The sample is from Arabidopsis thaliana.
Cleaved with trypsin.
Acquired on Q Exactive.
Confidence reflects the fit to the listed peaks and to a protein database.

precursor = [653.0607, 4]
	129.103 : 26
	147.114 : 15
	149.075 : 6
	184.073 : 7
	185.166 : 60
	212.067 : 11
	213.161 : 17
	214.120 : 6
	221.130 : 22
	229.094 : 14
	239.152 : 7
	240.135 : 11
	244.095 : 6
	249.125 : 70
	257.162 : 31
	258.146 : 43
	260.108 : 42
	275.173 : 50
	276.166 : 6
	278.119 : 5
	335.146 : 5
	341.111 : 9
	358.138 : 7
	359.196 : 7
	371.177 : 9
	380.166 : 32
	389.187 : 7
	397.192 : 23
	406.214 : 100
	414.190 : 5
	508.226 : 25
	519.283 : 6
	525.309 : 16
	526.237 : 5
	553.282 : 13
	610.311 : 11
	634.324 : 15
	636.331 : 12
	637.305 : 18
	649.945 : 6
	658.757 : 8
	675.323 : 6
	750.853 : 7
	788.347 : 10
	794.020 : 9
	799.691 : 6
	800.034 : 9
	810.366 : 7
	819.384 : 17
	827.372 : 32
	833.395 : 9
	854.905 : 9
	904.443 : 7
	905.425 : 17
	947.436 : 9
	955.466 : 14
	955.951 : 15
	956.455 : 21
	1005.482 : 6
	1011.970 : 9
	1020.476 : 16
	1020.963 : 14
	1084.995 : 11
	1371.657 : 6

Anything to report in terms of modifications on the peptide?
No.

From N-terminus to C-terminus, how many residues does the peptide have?
23 residues long.

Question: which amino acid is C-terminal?
K = lysine.

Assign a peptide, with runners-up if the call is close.
IVNNEETTAHESESLKGDNHQEK
Match confidence: high

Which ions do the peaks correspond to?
[(129.103, "y1-H2O"), (147.114, "y1"), (185.166, "a2"), (213.161, "b2"), (258.146, "y2-H2O"), (358.138, "NNE internal"), (414.190, "y7++"), (637.305, "y5-H2O"), (750.853, "y13++"), (799.691, "y21+++"), (819.384, "y14++"), (827.372, "y7"), (854.905, "y15++"), (905.425, "y16++"), (947.436, "y17-NH3++"), (955.466, "y8"), (955.951, "y17++"), (956.455, "y17++ iso1"), (1011.970, "y18-NH3++"), (1020.476, "y18++"), (1084.995, "y19++"), (1371.657, "y12")]

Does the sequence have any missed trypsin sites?
Missed cleavage count: 1; located after K16.

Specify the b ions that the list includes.
b2.

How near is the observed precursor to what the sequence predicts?
Referenced to the computed m/z of 653.0573, the error is +5.2 ppm.

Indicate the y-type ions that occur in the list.
y1, y7, y8, y12, y13, y14, y15, y16, y17, y18, y19 and y21.